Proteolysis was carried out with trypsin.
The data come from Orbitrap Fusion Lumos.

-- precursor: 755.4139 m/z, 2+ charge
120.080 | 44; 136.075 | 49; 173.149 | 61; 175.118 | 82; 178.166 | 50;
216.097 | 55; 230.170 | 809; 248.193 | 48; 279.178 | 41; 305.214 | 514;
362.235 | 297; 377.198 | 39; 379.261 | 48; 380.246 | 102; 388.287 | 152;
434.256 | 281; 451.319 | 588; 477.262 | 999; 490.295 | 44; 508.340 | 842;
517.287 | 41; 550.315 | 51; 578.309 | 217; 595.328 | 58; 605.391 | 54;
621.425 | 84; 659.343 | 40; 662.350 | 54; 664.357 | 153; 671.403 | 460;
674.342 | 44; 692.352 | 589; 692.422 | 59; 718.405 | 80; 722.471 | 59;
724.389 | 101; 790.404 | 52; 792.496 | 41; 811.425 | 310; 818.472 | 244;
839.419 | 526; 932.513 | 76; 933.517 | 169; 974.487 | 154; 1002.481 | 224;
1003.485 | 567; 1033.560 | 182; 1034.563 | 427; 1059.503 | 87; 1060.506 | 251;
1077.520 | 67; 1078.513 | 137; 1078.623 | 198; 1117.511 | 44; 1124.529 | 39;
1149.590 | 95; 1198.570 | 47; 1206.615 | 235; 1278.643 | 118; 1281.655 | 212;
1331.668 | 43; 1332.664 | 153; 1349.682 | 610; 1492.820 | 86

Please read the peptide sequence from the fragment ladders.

The precursor appears at m/z 755.4139 with charge 2+; its neutral mass is 1508.813 Da.

y ions in order from the C-terminus, measured from water plus a proton (19.018):
y1 451.319: +432.301 = K(+304.21)
y2 508.340: +57.021 = G
y3 671.403: +163.063 = Y
y4 818.472: +147.069 = F
y5 932.513: +114.041 = N
y6 1033.560: +101.047 = T
From the last y ion up to MH+: 476.26 = possibly D + G, after taking off the terminal +304.21 (order not shown)

b-ion ladder, read starting at the N-terminus, from a single proton (1.007):
b1 362.235: +361.228 = G with the terminal +304.21
b2 477.262: +115.027 = D
b3 578.309: +101.047 = T
b4 692.352: +114.043 = N
b5 839.419: +147.067 = F
b6 1002.481: +163.062 = Y
b7 1059.503: +57.022 = G
Delta (MH+ - H2O - last b): 432.31 = K(+304.21)

Spectrum assigned to [TMTpro]-GDTNFYGK[TMTpro] (calc. 1508.812 Da).

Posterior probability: 99%
Fragment annotation:
y1: 451.319
y2: 508.340
y3: 671.403
y4: 818.472
y5: 932.513
y6: 1033.560
y6++: 517.287
b1: 362.235
b2: 477.262
b3: 578.309
b4: 692.352
b5: 839.419
b6: 1002.481
b7: 1059.503
b4-H2O: 674.342
a3: 550.315
a4: 664.357
a5: 811.425
a6: 974.487
internal TN: 216.097
Imm-F: 120.080
Imm-Y: 136.075
cleaved tag: 305.214